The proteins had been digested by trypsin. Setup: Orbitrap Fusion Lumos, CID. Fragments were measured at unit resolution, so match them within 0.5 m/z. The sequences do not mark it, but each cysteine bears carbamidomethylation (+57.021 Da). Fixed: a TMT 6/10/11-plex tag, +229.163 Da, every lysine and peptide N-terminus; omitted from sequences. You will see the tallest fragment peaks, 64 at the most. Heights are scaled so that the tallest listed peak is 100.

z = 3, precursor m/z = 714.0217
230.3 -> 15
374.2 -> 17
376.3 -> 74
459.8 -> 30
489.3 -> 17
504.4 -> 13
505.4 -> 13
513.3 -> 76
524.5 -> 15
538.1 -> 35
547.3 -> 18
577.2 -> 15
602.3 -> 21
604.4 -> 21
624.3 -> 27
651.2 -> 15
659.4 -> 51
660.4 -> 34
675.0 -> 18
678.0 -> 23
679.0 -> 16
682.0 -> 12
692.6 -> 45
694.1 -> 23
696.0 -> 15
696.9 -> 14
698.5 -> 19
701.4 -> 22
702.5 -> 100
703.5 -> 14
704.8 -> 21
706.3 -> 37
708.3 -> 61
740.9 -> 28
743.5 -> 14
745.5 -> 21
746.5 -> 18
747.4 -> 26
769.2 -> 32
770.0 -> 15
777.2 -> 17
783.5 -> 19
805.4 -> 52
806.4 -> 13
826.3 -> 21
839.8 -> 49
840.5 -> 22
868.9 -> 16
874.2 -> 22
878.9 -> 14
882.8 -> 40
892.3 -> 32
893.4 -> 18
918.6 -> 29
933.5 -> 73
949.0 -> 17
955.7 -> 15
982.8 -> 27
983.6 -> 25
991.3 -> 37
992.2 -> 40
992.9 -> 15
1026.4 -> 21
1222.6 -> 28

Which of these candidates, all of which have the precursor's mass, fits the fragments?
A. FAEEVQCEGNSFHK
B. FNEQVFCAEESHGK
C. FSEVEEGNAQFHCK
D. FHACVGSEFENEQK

Option A. Matched fragment ions of the b and y series: 15 for A, 3 for B, 4 for C and 9 for D.

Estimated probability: 0.99
Peaks accounted for: y1 = 376.3, y6(2+) = 459.8, y2 = 513.3, y7(2+) = 524.5, b7(2+) = 547.3, b3 = 577.2, y8(2+) = 604.4, y3 = 660.4, b4 = 706.3, precursor-H2O(3+) = 708.3, b11(2+) = 740.9, y4 = 747.4, b5 or b12-H2O(2+) = 805.4, b13(2+) or y13(2+) = 882.8, y6 = 918.6, b6 = 933.5, b8 = 1222.6